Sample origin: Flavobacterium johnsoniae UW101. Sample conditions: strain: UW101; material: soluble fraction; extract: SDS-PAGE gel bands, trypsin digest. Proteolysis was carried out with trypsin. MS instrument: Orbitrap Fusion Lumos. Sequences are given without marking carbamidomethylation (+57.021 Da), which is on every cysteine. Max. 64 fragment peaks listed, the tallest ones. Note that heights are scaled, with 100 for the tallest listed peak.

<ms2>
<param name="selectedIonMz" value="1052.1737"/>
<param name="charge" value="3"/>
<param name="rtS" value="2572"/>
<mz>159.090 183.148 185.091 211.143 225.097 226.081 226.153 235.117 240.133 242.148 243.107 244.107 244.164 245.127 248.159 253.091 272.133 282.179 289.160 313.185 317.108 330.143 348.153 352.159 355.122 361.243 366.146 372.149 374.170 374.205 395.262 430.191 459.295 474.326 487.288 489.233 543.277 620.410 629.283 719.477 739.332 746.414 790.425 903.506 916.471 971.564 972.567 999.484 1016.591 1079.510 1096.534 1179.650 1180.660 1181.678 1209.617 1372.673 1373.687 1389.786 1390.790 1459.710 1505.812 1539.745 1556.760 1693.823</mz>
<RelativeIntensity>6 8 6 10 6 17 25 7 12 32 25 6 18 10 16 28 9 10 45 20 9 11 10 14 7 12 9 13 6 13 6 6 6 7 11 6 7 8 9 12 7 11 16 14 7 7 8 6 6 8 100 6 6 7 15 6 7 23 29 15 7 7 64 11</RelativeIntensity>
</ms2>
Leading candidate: NQEKEGWIFTLDHPSYIPFLTYADNR 0.90
Mods: none
Molecular formula: C146H208N36O43
Theoretical neutral mass: 3153.5196 Da
Share of listed intensity explained: 55%
Bonds covered: 12 of 25
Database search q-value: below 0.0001
From protein: Peptidase family M3 Oligopeptidase A (Fjoh_0429, A5FMU9)
Protein positions: 207-232
Species: Flavobacterium johnsoniae
Order taken from the database: N1-Q2, K4-E5, G6-D12, F19-L20, T21-D24, N25-R26
Identified fragments: 1096.53 y9 | 1556.76 y13 | 289.16 y2 | 253.09 internal-DH | 243.11 b2 | 226.08 b2-NH3 | 1209.62 y10 | 1459.71 y12 | 372.15 b3 | 374.21 internal-YIP | 1693.82 y14 | 330.14 internal-PSY-H2O | 211.14 internal-IP | 245.13 internal-PF | 348.15 internal-PSY | 272.13 y2-NH3 | 629.28 b5 | 183.15 internal-IP-CO | 1079.51 y9-NH3 | 1539.75 y13-NH3 | 235.12 internal-HP | 739.33 y6 | 1373.69 y11 iso1 | 355.12 b3-NH3 | 244.11 internal-GW | 999.48 y8 | 225.10 b2-H2O | 159.09 W immonium | 185.09 internal-PS | 1372.67 y11
Apparently also in the isolation window: IQAFM[+15.9949]ANPKPLAIVHDPLYIISNDLLTK (3+, m/z 1051.24): 242.15 b2 | 248.16 y2 | 313.19 b3 | 361.24 y3 | 474.33 y4 | 790.43 y7 | 903.51 y8 | 1016.59 y9 | 1179.65 y10 | 1389.79 y12